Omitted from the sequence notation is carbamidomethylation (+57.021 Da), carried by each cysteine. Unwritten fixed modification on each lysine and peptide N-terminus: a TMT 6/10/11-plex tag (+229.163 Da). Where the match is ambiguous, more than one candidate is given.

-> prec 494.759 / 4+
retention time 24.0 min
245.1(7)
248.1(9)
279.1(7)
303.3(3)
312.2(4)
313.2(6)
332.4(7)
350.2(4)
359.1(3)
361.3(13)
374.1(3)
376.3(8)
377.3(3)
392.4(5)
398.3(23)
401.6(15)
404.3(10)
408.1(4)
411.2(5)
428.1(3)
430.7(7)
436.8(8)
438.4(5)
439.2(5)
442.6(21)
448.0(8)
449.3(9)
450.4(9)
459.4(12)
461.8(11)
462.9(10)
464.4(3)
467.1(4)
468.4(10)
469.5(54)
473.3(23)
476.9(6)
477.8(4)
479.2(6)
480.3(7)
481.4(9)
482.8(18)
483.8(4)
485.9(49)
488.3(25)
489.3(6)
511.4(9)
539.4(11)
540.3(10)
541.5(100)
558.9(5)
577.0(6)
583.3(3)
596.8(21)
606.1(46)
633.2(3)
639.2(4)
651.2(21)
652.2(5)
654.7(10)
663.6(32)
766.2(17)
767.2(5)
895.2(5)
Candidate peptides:
1. SGNGNAAATAEENSPK | good
Modifications: only the fixed ones
Calculated mass: 1975.0012 Da
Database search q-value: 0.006
Protein match: Porphobilinogen deaminase (HMBS, P08397)
Location: 2-17
Protein's organism: Homo sapiens
Order not fixed by the main ion series: S1-G2, G4-A8, T9-S14
Fragment assignments: 488.3: b3+, 473.3: y2+, 376.3: y1+, 436.8: b8++, 489.3: b3+ 13C, 374.1: b2+, 377.3: y1+ 13C

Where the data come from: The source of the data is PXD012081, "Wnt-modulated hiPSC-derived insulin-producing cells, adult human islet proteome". Biological source: Homo sapiens. Peptides were produced with trypsin as the protease. Run on Orbitrap Fusion, fragmented with CID. Fragment m/z values are accurate only to about 0.5.